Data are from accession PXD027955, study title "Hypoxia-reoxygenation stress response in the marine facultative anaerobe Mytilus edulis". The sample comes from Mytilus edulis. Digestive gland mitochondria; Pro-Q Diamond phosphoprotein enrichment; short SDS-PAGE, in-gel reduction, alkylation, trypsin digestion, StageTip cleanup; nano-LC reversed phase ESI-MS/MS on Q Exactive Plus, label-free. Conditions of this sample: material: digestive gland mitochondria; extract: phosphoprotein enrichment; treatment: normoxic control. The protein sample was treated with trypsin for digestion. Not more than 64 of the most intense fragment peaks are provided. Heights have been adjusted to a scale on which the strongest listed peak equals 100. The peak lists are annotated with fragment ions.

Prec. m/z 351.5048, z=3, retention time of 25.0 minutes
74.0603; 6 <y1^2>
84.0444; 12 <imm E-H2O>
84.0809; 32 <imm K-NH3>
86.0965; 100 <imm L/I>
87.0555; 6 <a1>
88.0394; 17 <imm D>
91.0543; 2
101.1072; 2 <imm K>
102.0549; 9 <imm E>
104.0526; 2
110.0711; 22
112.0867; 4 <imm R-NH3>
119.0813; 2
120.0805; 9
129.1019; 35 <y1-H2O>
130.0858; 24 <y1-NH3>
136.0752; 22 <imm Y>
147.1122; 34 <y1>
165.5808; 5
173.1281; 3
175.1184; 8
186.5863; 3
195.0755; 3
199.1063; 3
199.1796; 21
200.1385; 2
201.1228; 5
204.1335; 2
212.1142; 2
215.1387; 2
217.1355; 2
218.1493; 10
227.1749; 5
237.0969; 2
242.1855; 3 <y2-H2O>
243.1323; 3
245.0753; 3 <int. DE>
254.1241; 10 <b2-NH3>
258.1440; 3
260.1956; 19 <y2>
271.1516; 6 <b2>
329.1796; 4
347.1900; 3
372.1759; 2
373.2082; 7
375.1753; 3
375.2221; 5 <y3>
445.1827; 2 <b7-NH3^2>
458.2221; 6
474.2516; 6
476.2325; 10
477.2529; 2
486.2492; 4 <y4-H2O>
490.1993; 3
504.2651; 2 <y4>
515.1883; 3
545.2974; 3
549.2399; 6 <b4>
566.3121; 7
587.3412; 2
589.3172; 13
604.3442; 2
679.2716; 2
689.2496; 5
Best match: NRYDEDLK [confident, 98%]
Mods: none | Mass error: -0.8 ppm | Share of listed intensity explained: 64% | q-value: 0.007 | Source protein: Adenylate cyclase type 9 (MEDL_18127, A0A8S3RER8) | Residues: 676-683 | Measured neutral mass: 1051.493 Da